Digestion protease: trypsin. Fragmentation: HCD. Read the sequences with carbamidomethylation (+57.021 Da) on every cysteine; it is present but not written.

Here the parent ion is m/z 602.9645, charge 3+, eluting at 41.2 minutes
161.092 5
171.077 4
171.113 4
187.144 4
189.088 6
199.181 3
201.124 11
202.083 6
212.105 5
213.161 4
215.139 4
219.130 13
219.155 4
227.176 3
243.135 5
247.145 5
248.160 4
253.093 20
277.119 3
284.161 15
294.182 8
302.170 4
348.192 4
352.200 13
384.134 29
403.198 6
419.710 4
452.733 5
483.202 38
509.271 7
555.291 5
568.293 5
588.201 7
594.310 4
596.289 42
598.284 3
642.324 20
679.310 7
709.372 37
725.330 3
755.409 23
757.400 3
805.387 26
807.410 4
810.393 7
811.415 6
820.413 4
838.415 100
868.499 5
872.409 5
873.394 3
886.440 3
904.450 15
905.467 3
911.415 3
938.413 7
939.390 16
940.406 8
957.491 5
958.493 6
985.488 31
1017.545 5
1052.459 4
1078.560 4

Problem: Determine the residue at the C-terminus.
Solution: Lysine [K].

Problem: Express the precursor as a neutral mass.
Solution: 1805.872 Da, which is the difference m/z − 1.00728 multiplied by 3.

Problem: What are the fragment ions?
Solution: y6 755.409, y5 642.324, b8 939.390, b3 352.200, y2 294.182, b6 679.310, y7 868.499, y4 555.291, b2 215.139, b9 1052.459, a2 187.144

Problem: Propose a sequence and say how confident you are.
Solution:
- TLHPN[+0.9840]DMEILSNFFK - 95%

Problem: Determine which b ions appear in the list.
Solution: b2, b3, b6, b8 and b9.

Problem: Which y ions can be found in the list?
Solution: y2, y4, y5, y6 and y7.

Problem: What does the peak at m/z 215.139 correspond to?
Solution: m/z 215.139: b2, the first 2 residues (TL), charge 1+.

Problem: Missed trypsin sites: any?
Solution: None were missed.